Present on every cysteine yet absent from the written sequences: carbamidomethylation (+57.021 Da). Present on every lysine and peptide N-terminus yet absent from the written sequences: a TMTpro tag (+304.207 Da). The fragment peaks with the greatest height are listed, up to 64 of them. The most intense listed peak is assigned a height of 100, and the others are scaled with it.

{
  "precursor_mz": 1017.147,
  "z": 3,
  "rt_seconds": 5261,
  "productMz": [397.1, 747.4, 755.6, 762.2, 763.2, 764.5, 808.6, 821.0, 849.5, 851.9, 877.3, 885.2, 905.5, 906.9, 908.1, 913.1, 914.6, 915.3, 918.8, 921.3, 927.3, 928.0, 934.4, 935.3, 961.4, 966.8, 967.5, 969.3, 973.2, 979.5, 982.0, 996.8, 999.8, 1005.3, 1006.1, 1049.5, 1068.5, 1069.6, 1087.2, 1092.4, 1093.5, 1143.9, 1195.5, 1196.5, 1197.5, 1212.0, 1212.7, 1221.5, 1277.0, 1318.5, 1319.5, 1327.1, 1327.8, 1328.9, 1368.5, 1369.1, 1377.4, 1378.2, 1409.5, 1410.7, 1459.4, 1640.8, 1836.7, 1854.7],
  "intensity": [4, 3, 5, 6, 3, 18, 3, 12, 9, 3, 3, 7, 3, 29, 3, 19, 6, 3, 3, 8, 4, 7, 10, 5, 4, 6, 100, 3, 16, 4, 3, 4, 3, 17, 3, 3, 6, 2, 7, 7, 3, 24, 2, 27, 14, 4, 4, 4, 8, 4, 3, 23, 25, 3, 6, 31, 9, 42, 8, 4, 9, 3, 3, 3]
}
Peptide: CP(ox)ETLFQPSFIGMESAGIHETTYN 0.99
Modified residues: oxidation on P2
Formula: C128[13C]7H202N30[15N]2O44S2
Calculated mass: 3048.4170 Da
Share of listed intensity explained: 43%
Measured neutral mass: 3048.419 Da
Ions assigned:
ion	m/z
y3+	397.1
y6+ or b10++	764.5
b11++	821.0
b12++	849.5
y7+	877.3
b5+	921.3
y17++	927.3
y8+	934.4
y8+ isotope	935.3
b14++	979.5
y9+	1005.3
y9+ isotope	1006.1
b16-H2O++	1049.5
b6+	1068.5
b6+ isotope	1069.6
y10+	1092.4
y10+ isotope	1093.5
b18++	1143.9
b7+	1196.5
b7+ isotope	1197.5
b19++	1212.0
y11+	1221.5
b21++	1327.1
b22-NH3++ or b22-H2O++	1369.1
b22++	1377.4
y13+	1409.5
b23++	1459.4
b11+	1640.8

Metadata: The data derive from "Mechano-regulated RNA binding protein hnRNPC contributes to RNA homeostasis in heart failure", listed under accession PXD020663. The biological material was derived from Homo sapiens. FASP tryptic digestion, TMTpro 16-plex or TMT 10-plex labelling, basic reversed-phase prefractionation into 10 concatenated fractions, nanoLC on C18 Orbitrap Fusion Lumos, data-dependent SPS-MS3 reporter quantitation. Digestion protease: trypsin. The mass spectrometer used was Orbitrap Fusion Lumos, with CID as the fragmentation method. Fragment tolerance: 0.5 m/z.